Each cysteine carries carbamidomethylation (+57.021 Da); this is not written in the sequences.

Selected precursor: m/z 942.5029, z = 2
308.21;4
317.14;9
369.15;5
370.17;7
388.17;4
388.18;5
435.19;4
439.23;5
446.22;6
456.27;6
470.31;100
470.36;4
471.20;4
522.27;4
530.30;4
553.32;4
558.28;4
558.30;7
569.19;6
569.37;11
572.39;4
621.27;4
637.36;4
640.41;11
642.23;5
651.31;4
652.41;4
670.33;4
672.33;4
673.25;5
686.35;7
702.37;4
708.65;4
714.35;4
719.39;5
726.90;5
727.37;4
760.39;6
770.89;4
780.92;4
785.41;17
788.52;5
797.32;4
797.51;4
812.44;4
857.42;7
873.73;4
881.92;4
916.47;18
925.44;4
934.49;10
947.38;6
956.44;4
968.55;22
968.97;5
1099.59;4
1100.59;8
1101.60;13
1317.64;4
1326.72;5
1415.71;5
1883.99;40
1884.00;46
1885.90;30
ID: SQTAGLQVMGDGVAVPVVR (confidence 99%)
Elemental formula: C80H138N24O26S | Share of listed intensity explained: 45% | Backbone bonds with an ion: 9 of 18 | Observed mass: 1882.991 Da | Stretches of unproven order: S1-T3, G5-L6, D11-V13, A14-V15, P16-R19
What each peak is: b3 at 317.14, b4-H2O at 370.17, b4 at 388.18, y9++ at 456.27, y4 at 470.31, b6 at 558.28, y6 at 640.41, b7 at 686.35, b8 at 785.41, b9 at 916.47, b10-NH3 at 956.44, y10 at 968.55, y11 at 1099.59, y13 at 1326.72, p at 1883.99

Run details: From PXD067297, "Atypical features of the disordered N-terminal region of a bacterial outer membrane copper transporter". Biological source: Caulobacter vibrioides NA1000. Sample conditions: strain: NA1000; medium: PYE. Digest: trypsin. Spectrometer: timsTOF Pro.